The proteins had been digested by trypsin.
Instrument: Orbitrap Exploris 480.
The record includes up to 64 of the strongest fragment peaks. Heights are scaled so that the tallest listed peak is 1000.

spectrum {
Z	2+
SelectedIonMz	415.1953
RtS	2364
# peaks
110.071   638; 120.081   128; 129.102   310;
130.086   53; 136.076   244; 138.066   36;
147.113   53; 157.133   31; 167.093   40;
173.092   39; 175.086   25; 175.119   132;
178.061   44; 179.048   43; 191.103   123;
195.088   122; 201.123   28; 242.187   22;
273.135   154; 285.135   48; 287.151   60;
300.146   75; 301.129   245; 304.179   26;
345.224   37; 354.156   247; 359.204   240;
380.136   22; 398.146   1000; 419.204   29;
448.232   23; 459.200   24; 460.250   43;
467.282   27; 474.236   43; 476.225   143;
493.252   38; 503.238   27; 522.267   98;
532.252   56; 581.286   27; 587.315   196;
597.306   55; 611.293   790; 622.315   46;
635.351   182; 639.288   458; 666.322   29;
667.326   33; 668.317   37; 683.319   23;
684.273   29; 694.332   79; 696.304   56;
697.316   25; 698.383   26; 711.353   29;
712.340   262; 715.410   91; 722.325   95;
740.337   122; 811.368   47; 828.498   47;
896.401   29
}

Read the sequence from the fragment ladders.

The precursor at m/z 415.1953, charge 2+, has a neutral mass of 828.376 Da.

b-ion series, N-terminus onward, starting at 1.007 (a proton):
b2 304.179: +303.172 = possibly F + R (order not shown)
b3 419.204: +115.025 = D
b4 476.225: +57.021 = G
b5 639.288: +163.063 = Y
b6 740.337: +101.049 = T
Subtract the last b ion from the whole peptide (MH+, less water): 71.04 = A

Putting the steps together: [gap 303.172]DGYTA. This is not a full sequence.

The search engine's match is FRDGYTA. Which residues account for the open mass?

- FR: calculated 303.170, observed 303.172
The whole peptide comes to 828.377 Da, against 828.376 measured.

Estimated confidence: 0.95
Fragment assignments: 191.103 is y2, 304.179 is b2, 419.204 is b3, 476.225 is b4, 639.288 is b5, 740.337 is b6, 173.092 is y2-H2O, 287.151 is b2-NH3, 459.200 is b4-NH3, 722.325 is b6-H2O, 448.232 is a4, 611.293 is a5, 712.340 is a6, 120.081 is immonium F, 136.076 is immonium Y